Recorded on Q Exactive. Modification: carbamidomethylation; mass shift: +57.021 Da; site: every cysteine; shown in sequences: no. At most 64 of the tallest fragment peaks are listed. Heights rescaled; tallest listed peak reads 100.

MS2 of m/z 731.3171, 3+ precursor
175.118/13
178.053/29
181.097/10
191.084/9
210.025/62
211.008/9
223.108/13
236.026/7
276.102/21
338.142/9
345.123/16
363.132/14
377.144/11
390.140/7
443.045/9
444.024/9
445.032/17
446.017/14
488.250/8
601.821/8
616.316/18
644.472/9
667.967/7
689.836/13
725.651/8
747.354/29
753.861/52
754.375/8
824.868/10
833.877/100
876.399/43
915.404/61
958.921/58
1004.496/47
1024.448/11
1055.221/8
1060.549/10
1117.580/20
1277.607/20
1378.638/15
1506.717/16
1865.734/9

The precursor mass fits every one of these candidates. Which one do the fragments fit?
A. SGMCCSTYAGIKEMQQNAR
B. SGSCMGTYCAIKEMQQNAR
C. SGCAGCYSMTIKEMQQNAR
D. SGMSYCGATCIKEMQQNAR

D fits best. Matched b and y ion counts: 10 for A, 8 for B, 8 for C and 18 for D.

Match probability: 99%
Peak labels: [(833.877, "y14^2"), (915.404, "y15^2"), (958.921, "y16^2"), (753.861, "y13^2"), (1004.496, "y8"), (876.399, "y7"), (747.354, "y6"), (276.102, "b3"), (1117.580, "y9"), (1277.607, "y10"), (616.316, "y5"), (1506.717, "y13"), (345.123, "b4-H2O"), (1378.638, "y11"), (363.132, "b4"), (175.118, "y1"), (689.836, "y11^2"), (1024.448, "y17^2"), (824.868, "y14-H2O^2"), (754.375, "y13^2+i"), (488.250, "y4"), (725.651, "p-NH3^3"), (390.140, "internal CGAT")]